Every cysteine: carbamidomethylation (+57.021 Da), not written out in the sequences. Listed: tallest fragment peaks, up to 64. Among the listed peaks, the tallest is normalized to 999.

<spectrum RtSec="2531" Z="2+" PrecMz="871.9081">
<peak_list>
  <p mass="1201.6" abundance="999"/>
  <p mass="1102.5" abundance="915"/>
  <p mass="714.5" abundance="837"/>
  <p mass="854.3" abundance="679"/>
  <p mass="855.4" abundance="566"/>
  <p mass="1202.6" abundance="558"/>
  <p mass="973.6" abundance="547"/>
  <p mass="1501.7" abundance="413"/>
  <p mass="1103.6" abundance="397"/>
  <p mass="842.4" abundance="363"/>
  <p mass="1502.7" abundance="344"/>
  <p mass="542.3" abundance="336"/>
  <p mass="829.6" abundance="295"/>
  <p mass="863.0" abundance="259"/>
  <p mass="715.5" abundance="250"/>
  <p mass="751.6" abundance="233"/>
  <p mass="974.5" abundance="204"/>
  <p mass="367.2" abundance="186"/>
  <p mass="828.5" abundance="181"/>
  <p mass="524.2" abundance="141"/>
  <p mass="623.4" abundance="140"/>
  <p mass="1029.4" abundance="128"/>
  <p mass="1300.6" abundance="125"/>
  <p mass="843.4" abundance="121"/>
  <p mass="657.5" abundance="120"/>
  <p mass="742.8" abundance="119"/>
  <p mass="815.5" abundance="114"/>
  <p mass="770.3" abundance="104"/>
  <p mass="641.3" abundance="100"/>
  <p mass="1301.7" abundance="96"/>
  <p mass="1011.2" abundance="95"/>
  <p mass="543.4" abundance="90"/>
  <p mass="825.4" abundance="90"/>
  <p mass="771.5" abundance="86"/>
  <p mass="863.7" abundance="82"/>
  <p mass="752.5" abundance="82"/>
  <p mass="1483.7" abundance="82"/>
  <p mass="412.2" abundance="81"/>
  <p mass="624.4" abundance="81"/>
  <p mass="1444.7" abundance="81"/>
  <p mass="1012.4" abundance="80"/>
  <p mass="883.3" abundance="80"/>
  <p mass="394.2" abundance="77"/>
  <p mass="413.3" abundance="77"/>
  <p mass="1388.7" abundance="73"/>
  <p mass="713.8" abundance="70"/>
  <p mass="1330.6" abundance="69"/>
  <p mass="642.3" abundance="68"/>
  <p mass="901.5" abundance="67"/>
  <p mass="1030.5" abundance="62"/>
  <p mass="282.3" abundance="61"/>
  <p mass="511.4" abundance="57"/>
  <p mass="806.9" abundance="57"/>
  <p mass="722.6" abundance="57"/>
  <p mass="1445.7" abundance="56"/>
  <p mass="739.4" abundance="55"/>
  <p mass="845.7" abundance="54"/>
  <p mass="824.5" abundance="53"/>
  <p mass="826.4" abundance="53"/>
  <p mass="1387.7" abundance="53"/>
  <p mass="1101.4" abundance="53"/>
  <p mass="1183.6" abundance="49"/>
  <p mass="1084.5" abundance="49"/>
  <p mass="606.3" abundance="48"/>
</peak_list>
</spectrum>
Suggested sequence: IQGGSVVEMQGDEMTR(+6.02)
Reliability: 99%
Intensity explained: 69%
Bonds covered: 12 of 15
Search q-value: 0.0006
Source protein: Isocitrate dehydrogenase [NADP] cytoplasmic (Idh1, O88844)
Organism: Mus musculus
Peak labels: 413.3 [y3+]; 524.2 [y4-H2O+ or b6-H2O+]; 542.3 [y4+ or b6+]; 623.4 [b7-H2O+]; 657.5 [y5+]; 713.8 [y13-H2O++]; 714.5 [y6+]; 715.5 [y6+ 13C]; 751.6 [y14++]; 770.3 [b8+]; 815.5 [y15++]; 824.5 [y7-H2O+]; 825.4 [y7-NH3+]; 826.4 [y7-NH3+ 13C]; 842.4 [y7+]; 843.4 [y7+ 13C]; 863.0 [precursor-H2O++]; 901.5 [b9+]; 973.6 [y8+]; 974.5 [y8+ 13C]; 1084.5 [y9-H2O+]; 1102.5 [y9+]; 1103.6 [y9+ 13C]; 1201.6 [y10+]; 1202.6 [y10+ 13C]; 1300.6 [y11+]; 1301.7 [y11+ 13C]; 1330.6 [b13+]; 1387.7 [y12+]; 1444.7 [y13+]; 1445.7 [y13+ 13C]; 1483.7 [y14-H2O+]; 1501.7 [y14+]; 1502.7 [y14+ 13C]

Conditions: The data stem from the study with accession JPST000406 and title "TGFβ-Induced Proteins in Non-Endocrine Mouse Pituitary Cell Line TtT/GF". The sample originates from Mus musculus. Experimental condition: strain: TtT/GF; material: cultured cells; silac mix: vehicle (light) and TGFβ (heavy); fraction: fraction 2. Protease for the digest: trypsin. MS instrument: LTQ Orbitrap. Fragment masses are of low resolution, good to about 0.5 m/z.